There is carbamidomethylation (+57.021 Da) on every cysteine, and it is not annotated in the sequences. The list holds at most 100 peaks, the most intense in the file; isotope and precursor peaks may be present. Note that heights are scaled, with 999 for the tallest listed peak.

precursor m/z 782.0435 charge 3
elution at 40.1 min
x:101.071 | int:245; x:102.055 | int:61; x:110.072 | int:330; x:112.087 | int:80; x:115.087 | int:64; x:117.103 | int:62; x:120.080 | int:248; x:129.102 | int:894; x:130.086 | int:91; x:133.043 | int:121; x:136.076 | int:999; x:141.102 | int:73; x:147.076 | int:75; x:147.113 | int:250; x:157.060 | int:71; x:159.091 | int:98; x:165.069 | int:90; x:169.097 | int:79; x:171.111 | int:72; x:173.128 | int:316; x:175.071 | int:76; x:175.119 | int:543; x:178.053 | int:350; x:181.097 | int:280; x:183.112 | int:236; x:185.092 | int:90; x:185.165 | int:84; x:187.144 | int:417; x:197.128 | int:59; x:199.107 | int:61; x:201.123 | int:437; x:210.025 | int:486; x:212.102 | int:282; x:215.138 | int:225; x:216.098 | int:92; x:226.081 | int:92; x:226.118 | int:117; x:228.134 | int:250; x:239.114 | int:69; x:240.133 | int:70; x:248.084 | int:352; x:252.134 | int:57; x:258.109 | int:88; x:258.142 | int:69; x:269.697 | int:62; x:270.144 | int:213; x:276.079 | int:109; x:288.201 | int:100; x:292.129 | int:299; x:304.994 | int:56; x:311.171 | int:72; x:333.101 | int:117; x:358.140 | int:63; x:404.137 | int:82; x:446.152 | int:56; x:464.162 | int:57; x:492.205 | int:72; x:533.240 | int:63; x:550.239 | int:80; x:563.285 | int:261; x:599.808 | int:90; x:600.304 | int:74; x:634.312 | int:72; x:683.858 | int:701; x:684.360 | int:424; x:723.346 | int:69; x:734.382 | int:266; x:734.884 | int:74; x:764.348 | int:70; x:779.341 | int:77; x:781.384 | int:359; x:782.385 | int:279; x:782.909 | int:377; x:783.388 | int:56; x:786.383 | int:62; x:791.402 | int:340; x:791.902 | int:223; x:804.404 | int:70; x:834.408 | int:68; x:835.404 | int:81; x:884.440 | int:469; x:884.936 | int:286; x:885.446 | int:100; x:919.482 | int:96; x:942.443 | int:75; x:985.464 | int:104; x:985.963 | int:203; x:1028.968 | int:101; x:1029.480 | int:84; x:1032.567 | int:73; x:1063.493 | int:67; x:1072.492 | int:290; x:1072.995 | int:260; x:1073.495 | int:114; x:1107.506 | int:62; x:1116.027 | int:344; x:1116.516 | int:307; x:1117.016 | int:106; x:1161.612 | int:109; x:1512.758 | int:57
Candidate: ISSSSDWNTPAPTQSPEEVRR - very high, 99%
PTMs: none | Theoretical neutral mass: 2343.1091 Da | Precursor error: -0.2 ppm | From protein: Transmembrane protein 176A (TMEM176A, Q96HP8) | Residues: 153-173 | Protein's organism: Homo sapiens | Measured neutral mass: 2343.109 Da
What each peak is:
175.119  y_1
599.808  y_10²⁺
683.858  y_12²⁺
734.382  y_13²⁺
791.402  y_14²⁺
884.440  y_15²⁺
985.464  y_17²⁺
1072.492  y_19²⁺
1116.027  y_20²⁺
201.123  b_2
1063.493  y_19-H2O²⁺
1107.506  y_20-NH3²⁺
183.112  b_2-H2O
270.144  b_3-H2O
173.128  a_2
101.071  Imm-Q
102.055  Imm-E
112.087  Imm-R-NH3
159.091  Imm-W
600.304  y_10²⁺ M+1
684.360  y_12²⁺ M+1
734.884  y_13²⁺ M+1
791.902  y_14²⁺ M+1
884.936  y_15²⁺ M+1
985.963  y_17²⁺ M+1
1072.995  y_19²⁺ M+1
1073.495  y_19²⁺ M+2

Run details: The sample comes from Homo sapiens. Recorded for this sample: material: colon tissue; method: LC-MS/MS, Q Exactive HF. Proteins were digested with trypsin. The spectra were recorded with HCD fragmentation.